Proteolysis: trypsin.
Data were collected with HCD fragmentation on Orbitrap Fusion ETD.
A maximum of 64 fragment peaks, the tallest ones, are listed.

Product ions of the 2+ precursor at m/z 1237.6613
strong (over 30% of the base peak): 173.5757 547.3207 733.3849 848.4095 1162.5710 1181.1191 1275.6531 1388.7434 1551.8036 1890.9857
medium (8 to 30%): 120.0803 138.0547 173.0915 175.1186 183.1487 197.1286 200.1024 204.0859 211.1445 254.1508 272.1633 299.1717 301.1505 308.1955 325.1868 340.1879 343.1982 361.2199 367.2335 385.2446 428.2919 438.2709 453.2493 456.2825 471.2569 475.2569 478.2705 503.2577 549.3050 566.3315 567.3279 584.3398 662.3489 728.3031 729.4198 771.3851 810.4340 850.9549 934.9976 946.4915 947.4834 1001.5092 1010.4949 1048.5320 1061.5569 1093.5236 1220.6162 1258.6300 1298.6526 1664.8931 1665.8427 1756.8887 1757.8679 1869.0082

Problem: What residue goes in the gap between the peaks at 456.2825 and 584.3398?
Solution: The residue matching the gap of 128.0573 is glutamine (Q), residue mass 128.0586.

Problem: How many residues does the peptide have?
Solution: Its length is 23 residues.

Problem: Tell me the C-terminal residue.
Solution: The residue is arginine (R).

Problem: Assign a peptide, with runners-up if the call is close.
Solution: {"LGLTAQPELYLLNTVDADSVVSR": "almost certain"}

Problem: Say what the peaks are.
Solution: 175.1186 = y1 | 361.2199 = y3 | 547.3207 = y5 | 662.3489 = y6 | 733.3849 = y7 | 848.4095 = y8 | 947.4834 = y9 | 1048.5320 = y10 | 1162.5710 = y11 | 1275.6531 = y12 | 1388.7434 = y13 | 1551.8036 = y14 | 1664.8931 = y15 | 1890.9857 = y17 | 1181.1191 = y22(2+) | 385.2446 = b4 | 456.2825 = b5 | 584.3398 = b6 | 810.4340 = b8 | 1258.6300 = y12-NH3 | 1001.5092 = y18-NH3(2+) | 367.2335 = b4-H2O | 438.2709 = b5-H2O | 566.3315 = b6-H2O | 173.0915 = TA internal | 200.1024 = AQ internal | 254.1508 = GLT-H2O internal | 272.1633 = GLT internal | 301.1505 = TAQ internal | 340.1879 = PEL internal | 343.1982 = GLTA internal | 729.4198 = PELYLL internal

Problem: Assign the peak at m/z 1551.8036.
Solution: For m/z 1551.8036, the assignment is y14: the last 14 residues (YLLNTVDADSVVSR), charge 1+.

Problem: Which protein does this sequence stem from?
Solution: Natural resistance-associated macrophage protein 2 (Slc11a2, P49282), residues 546 to 568.

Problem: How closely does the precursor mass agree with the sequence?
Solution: The m/z should be 1237.6605 in theory, so the error is +0.7 ppm.